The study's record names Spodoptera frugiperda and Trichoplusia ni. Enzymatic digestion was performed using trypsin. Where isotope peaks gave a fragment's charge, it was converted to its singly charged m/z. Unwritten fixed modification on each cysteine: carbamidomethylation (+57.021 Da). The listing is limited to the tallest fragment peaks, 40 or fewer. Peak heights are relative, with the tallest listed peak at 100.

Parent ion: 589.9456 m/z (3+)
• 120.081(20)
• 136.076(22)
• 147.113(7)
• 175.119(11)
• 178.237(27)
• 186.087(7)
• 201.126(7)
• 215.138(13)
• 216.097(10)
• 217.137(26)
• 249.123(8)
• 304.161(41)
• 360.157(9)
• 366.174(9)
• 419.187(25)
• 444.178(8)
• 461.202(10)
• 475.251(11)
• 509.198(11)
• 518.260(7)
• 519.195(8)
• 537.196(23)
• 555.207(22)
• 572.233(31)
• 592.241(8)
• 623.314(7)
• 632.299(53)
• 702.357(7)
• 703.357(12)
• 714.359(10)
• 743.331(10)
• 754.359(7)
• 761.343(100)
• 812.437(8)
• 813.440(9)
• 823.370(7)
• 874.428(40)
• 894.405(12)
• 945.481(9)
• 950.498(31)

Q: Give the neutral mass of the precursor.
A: It comes to 1766.815 Da, via (m/z − 1.00728) × 3.

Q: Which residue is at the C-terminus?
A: R, that is, arginine.

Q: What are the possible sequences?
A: MLDVSYNALENVDER (99%)

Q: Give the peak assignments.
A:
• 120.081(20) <?>
• 136.076(22) <imm(Y)>
• 147.113(7) <?>
• 175.119(11) <y1+>
• 178.237(27) <?>
• 186.087(7) <internal NA>
• 201.126(7) <?>
• 215.138(13) <?>
• 216.097(10) <?>
• 217.137(26) <a2+>
• 249.123(8) <?>
• 304.161(41) <y2+>
• 360.157(9) <b3+>
• 366.174(9) <?>
• 419.187(25) <y3+>
• 444.178(8) <?>
• 461.202(10) <?>
• 475.251(11) <?>
• 509.198(11) <?>
• 518.260(7) <y4+>
• 519.195(8) <?>
• 537.196(23) <?>
• 555.207(22) <?>
• 572.233(31) <?>
• 592.241(8) <?>
• 623.314(7) <?>
• 632.299(53) <y5+>
• 702.357(7) <?>
• 703.357(12) <?>
• 714.359(10) <?>
• 743.331(10) <y6-H2O+>
• 754.359(7) <?>
• 761.343(100) <y6+>
• 812.437(8) <?>
• 813.440(9) <?>
• 823.370(7) <b7+>
• 874.428(40) <y7+>
• 894.405(12) <b8+>
• 945.481(9) <y8+>
• 950.498(31) <?>